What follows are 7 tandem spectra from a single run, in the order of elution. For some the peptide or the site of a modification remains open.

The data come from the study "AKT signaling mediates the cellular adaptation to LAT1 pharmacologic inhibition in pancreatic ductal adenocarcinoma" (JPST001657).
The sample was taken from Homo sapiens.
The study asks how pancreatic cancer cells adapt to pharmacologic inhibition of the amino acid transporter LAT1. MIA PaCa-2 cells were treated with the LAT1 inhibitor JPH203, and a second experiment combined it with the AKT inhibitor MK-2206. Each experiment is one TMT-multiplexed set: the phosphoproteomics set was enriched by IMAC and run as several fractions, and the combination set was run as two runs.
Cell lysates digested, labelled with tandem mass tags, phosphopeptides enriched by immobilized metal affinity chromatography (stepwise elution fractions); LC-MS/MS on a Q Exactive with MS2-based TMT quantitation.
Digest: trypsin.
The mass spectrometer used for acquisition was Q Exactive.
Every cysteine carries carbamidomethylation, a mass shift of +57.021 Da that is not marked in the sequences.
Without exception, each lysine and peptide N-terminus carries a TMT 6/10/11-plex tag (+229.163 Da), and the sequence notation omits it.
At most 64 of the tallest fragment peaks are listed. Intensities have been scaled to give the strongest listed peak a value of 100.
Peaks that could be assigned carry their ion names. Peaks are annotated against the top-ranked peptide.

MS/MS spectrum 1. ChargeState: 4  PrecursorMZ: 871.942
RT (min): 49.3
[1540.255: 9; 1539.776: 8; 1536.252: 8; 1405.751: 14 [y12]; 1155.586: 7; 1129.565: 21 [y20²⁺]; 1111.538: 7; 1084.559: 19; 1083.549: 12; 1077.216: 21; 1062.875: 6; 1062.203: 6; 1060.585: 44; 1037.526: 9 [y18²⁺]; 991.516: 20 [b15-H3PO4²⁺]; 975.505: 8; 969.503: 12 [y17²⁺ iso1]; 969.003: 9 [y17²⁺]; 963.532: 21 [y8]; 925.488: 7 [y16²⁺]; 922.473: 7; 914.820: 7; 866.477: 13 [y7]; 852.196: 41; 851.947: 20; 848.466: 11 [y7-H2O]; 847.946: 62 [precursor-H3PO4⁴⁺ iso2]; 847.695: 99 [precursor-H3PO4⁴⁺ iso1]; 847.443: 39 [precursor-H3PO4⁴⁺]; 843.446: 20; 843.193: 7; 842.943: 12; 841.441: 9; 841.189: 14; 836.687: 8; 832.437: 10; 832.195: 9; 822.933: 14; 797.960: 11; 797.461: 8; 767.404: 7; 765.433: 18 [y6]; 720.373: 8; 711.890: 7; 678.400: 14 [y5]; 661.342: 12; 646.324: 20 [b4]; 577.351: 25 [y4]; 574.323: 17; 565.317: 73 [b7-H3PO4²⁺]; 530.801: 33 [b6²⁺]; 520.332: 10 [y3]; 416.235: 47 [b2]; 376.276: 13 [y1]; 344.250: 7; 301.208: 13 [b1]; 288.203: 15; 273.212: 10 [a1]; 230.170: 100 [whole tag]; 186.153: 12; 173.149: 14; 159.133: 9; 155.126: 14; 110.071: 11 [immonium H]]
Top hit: ADTEGKS[Phospho]PSHSSSNRPFTPPTSTGGSK (95%)
Formula: C136[13C]12H238N38[15N]3O53P | Cleavages seen: 16 of 26 | Species: Homo sapiens

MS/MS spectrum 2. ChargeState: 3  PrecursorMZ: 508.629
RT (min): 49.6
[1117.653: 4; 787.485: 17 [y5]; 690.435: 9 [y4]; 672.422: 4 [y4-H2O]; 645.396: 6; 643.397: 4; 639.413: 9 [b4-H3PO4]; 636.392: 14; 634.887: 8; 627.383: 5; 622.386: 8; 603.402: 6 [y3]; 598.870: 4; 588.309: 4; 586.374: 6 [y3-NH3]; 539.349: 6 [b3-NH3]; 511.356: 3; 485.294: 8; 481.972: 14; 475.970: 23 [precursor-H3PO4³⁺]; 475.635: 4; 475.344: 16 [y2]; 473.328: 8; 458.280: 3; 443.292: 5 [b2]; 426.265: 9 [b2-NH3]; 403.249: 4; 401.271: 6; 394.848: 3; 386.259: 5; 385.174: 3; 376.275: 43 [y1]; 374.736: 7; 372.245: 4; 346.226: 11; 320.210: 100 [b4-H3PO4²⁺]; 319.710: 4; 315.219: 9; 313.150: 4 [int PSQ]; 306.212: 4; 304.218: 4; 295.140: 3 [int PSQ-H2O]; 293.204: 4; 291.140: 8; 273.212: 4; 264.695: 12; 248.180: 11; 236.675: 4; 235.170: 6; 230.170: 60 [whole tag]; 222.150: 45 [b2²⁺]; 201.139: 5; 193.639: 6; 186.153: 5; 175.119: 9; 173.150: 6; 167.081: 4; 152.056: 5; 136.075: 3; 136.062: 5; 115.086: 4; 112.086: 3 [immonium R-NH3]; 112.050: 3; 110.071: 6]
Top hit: GRIT[Phospho]PSQVK (99%)
Formula: C58[13C]8H117N16[15N]2O20P | Cleavages seen: 6 of 8 | Species: Homo sapiens

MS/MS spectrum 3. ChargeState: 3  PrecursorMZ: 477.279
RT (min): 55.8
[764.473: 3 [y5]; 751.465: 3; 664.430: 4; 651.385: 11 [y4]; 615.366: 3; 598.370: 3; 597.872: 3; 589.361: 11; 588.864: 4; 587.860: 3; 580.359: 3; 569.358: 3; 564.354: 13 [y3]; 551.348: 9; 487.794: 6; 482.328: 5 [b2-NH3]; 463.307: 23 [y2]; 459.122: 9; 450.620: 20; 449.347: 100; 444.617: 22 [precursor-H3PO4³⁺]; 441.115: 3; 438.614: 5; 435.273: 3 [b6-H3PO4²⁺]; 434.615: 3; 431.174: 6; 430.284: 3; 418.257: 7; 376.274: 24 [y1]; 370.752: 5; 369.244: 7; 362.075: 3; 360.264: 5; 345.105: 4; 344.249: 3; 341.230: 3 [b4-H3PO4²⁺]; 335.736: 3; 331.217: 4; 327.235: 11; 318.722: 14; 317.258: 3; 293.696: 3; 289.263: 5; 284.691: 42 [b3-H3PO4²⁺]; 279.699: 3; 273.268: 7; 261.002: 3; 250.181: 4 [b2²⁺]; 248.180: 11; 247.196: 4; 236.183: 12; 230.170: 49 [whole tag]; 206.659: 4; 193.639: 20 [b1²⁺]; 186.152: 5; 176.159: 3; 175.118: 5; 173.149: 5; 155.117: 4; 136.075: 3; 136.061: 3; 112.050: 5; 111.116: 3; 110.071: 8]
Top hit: RLS[Phospho]LSTSK (99%)
Formula: C53[13C]8H111N14[15N]2O20P | Cleavages seen: 7 of 7 | Species: Homo sapiens

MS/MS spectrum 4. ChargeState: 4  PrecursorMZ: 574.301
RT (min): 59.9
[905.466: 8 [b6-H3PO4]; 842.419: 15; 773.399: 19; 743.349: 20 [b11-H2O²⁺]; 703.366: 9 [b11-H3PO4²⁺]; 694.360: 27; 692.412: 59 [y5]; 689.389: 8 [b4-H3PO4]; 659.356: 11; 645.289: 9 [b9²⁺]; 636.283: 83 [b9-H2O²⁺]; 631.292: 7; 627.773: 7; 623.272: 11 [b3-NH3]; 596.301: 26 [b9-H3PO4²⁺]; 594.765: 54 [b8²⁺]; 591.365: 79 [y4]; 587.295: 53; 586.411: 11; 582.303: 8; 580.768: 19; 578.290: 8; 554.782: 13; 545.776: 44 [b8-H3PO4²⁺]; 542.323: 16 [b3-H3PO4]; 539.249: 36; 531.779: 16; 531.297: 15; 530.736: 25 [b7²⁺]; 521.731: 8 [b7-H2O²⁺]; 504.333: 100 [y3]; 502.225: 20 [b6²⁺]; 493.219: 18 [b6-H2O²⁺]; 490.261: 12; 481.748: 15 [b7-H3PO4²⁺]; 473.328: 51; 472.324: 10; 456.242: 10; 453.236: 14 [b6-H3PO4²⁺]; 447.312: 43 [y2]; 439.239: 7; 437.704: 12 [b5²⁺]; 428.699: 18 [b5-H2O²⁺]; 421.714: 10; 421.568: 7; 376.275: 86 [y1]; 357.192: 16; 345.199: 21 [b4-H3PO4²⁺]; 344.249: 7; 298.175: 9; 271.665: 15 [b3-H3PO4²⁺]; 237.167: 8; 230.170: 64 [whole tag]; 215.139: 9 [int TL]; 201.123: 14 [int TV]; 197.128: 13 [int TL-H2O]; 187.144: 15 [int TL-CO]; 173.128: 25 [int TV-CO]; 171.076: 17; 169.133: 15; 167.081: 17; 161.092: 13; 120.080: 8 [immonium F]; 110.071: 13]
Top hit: RSS[Phospho]FSEGQTLTVTSGAK (60%); alternatively RS[Phospho]SFSEGQTLTVTSGAK (40%)
The site of the modification is ambiguous.
Species: Homo sapiens

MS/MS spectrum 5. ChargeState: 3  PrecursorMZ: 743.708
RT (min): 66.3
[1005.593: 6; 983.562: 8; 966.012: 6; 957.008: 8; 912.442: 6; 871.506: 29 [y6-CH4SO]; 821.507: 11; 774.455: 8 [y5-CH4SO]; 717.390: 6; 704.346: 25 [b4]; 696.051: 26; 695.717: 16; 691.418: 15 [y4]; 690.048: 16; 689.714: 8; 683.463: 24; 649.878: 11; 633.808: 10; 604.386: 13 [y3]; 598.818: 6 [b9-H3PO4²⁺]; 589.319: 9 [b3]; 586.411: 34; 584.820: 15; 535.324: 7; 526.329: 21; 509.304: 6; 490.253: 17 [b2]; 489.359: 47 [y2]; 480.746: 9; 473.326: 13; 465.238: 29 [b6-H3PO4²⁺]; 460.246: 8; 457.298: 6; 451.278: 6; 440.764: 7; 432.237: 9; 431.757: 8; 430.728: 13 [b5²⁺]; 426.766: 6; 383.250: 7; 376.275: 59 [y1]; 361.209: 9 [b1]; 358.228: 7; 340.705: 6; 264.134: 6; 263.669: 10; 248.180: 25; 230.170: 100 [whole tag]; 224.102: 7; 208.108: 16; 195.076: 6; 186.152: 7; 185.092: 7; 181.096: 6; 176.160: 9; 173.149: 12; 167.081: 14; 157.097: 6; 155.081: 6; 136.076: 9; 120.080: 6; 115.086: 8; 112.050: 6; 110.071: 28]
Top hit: MEVDRS[Phospho]PGLPM[Oxidation]SDLK (99%)
Formula: C86[13C]8H160N21[15N]2O32PS2 | Cleavages seen: 9 of 14 | Species: Homo sapiens

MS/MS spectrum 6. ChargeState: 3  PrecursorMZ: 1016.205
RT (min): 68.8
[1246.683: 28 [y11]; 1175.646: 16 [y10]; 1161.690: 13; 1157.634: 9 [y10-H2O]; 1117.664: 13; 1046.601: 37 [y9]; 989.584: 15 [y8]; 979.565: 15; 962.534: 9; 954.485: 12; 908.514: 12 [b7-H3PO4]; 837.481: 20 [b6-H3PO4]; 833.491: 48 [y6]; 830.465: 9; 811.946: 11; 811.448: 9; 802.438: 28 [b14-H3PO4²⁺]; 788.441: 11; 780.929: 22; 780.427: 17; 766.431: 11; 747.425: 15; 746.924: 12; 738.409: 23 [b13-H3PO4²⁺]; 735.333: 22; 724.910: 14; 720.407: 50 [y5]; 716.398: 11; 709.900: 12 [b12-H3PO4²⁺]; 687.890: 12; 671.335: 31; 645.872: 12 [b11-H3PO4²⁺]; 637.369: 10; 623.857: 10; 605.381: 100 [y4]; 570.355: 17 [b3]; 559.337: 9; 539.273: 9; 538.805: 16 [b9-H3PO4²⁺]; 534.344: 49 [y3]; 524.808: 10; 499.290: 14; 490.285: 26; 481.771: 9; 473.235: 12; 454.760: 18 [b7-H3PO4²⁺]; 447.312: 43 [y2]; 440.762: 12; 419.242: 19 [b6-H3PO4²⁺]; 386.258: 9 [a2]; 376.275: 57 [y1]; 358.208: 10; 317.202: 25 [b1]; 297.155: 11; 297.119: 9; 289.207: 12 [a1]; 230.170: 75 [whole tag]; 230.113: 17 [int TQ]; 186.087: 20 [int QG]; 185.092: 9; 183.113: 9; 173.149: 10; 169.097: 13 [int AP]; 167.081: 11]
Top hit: SPRPTS[Phospho]APAITQGQVAEGGVLDASAK (75%); alternatively SPRPT[Phospho]SAPAITQGQVAEGGVLDASAK (25%)
The site of the modification is ambiguous.
Species: Homo sapiens

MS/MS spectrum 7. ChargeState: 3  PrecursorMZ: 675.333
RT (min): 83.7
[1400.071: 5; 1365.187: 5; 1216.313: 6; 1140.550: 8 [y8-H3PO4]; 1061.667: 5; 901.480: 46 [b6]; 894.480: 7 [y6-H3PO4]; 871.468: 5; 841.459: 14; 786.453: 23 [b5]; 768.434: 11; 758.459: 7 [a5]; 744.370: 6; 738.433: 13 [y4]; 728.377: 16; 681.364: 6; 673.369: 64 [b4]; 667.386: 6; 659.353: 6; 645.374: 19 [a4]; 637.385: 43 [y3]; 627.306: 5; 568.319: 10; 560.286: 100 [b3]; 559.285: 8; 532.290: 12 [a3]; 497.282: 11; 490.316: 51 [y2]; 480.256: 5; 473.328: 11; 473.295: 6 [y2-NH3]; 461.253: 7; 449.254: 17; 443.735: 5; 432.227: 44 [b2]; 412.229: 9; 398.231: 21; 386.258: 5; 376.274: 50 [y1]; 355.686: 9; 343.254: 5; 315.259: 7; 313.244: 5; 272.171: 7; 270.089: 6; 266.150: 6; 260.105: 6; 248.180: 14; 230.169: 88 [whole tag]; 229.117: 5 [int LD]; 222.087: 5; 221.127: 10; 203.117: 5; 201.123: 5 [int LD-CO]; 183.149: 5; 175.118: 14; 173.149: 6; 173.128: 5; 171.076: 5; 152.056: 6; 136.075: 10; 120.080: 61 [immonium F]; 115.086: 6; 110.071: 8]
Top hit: SDQLLDMS[Phospho]STFNK (55%); alternatively SDQLLDMSS[Phospho]TFNK (40%)
The site of the modification is ambiguous.
Species: Homo sapiens